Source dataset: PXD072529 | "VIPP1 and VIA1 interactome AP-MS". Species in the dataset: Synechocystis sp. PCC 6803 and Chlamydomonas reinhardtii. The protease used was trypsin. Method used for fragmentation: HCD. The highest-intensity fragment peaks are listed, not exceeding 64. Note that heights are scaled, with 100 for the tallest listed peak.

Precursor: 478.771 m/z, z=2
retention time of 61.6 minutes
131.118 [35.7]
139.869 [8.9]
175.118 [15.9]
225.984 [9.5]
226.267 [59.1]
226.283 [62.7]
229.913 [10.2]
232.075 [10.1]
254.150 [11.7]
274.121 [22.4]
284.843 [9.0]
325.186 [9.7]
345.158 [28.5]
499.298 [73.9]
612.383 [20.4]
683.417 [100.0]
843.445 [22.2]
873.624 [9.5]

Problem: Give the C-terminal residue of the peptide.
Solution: Arginine, R.

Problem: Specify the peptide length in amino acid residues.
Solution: The peptide has 9 residues.

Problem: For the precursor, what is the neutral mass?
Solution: Taking the proton mass 1.00728 off the m/z and then multiplying by 2 gives 955.527 Da.

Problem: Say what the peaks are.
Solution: y1 (175.118); y4 (499.298); y5 (612.383); y6 (683.417); b3 (274.121); b4 (345.158); internal-LNP (325.186)

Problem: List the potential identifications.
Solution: AAMAILNPR (confidence 0.98)

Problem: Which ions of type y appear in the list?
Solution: y1, y4, y5 and y6.

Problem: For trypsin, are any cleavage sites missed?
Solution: None.

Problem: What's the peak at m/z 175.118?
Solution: m/z: 175.118 | Ion: y1 | Description: the last residue (R), charge 1+